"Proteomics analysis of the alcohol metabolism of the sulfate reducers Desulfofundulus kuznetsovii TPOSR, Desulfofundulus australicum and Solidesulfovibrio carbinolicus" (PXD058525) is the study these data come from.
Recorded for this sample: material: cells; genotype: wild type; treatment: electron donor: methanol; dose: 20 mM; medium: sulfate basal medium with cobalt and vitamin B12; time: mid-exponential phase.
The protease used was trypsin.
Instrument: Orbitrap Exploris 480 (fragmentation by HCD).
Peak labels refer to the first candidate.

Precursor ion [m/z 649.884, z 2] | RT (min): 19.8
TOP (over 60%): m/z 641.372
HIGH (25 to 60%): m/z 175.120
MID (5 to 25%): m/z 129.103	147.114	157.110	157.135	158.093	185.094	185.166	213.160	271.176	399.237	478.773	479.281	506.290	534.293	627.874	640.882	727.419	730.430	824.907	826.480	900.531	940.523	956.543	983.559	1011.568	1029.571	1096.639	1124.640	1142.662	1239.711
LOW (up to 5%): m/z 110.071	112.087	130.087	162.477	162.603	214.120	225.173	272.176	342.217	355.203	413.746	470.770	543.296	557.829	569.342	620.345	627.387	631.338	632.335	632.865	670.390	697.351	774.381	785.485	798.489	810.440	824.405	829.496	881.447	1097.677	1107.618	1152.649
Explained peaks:
- y1 +R, 175.120
- y7, 730.430
- y8 +V, 829.496
- y9 +A, 900.531
- y10 +E, 1029.571
- y11 +I, 1142.662
- b3 +RIE, 399.237
- b5 +AV, 569.342
- b6 +T, 670.390
- b7 +G, 727.419
- b8 +V, 826.480
- b8^2, 413.746
- b9 +N, 940.523
- b9^2, 470.770
- b10 +A, 1011.568
- b10^2, 506.290
- b11 +L, 1124.640
- y1-H2O, 157.110
- y1-NH3, 158.093
- y2-NH3, 271.176
- y3-NH3, 342.217
- b7-H2O^2, 355.203
- b11-NH3, 1107.618
- a8, 798.489
- precursor-H2O^2, 640.882
- precursor-NH3^2, 641.372
- internal VN, 214.120
- imm(R-NH3), 112.087
Sequences that fit: {"RIEAVTGVNALR": 0.99}
PTMs: none
Formula: C55H99N19O17
Backbone bonds with an ion: 11 of 11
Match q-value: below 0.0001
Order not shown by the fragments: none